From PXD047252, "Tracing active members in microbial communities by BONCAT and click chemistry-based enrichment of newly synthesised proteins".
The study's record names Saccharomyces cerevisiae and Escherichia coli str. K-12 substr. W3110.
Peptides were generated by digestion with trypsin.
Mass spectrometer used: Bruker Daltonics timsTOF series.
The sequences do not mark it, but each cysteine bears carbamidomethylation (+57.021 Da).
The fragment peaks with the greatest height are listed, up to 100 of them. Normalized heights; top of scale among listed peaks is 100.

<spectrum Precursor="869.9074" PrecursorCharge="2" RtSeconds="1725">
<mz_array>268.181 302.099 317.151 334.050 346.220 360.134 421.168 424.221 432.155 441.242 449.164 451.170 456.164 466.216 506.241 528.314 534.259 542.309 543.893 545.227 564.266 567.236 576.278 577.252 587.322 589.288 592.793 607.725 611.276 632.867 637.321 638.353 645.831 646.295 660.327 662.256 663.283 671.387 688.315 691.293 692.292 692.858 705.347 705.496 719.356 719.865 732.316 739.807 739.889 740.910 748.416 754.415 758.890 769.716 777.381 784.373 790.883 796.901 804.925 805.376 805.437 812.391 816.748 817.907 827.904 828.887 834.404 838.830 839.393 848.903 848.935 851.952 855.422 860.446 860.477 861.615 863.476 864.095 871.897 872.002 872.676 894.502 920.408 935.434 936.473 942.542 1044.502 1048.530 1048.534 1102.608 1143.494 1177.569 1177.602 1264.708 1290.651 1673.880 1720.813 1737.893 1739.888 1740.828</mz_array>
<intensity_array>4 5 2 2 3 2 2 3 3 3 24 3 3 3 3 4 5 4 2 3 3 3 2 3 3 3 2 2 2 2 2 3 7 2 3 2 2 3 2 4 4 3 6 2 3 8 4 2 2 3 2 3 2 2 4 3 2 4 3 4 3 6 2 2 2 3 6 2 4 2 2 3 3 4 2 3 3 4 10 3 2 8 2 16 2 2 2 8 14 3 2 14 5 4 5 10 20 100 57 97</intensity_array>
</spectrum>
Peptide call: N(+0.98)GEFIEITEKDTEGR - 98%
Modified residues: deamidation on N1
Calculated monoisotopic mass: 1737.8057 Da
Mass error: -3.1 ppm
Backbone bonds with an ion: 9 of 14
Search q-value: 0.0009
Species: Escherichia coli
Neutral mass: 1737.800 Da
Peak identities: 577.252 [y5+], 705.347 [y6+], 834.404 [y7+], 935.434 [y8+], 1048.530 [y9+], 1177.569 [y10+], 589.288 [y10++], 1290.651 [y11+], 645.831 [y11++], 719.356 [y12++], 812.391 [y14++], 302.099 [b3+], 449.164 [b4+], 691.293 [b6+], 688.315 [y6-NH3+], 637.321 [y11-NH3++], 545.227 [b5-NH3+], 421.168 [a4+]